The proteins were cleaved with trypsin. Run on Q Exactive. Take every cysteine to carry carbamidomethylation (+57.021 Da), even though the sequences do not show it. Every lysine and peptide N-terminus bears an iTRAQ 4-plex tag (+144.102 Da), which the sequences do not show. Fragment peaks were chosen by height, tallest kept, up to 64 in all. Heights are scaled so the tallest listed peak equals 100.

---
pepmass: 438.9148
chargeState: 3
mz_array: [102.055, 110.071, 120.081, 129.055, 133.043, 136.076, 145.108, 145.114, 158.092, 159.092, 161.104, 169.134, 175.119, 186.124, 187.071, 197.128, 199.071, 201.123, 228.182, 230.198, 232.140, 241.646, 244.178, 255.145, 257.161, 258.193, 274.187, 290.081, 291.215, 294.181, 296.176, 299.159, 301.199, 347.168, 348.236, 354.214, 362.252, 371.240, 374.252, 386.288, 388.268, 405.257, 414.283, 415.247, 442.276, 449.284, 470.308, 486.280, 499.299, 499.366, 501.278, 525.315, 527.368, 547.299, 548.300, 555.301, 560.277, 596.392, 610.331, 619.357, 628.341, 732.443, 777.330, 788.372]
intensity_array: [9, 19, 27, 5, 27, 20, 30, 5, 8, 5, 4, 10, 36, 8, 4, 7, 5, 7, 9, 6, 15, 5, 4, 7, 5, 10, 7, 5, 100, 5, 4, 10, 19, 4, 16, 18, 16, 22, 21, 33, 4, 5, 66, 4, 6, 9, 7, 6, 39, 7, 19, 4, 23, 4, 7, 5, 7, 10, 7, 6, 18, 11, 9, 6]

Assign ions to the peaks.
mz,ion
102.06,immonium E
133.04,immonium C(cam)
145.11,whole tag
158.09,y1-NH3
175.12,y1
186.12,y3 2+
244.18,b1
257.16,y2-NH3
274.19,y2
301.20,b2
354.21,y3-NH3
371.24,y3
386.29,a3
414.28,b3
442.28,y4
499.30,y5
527.37,b4
610.33,y6-H2O
628.34,y6
788.37,y7

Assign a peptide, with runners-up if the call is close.
VGLICEGAPVR
ID confidence: secure, 99%

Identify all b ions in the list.
b1, b2, b3 and b4.

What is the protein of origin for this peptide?
Aminomethyltransferase, mitochondrial (Amt, Q8CFA2), residues 321 to 331.

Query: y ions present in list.
y1, y2, y3, y4, y5, y6 and y7.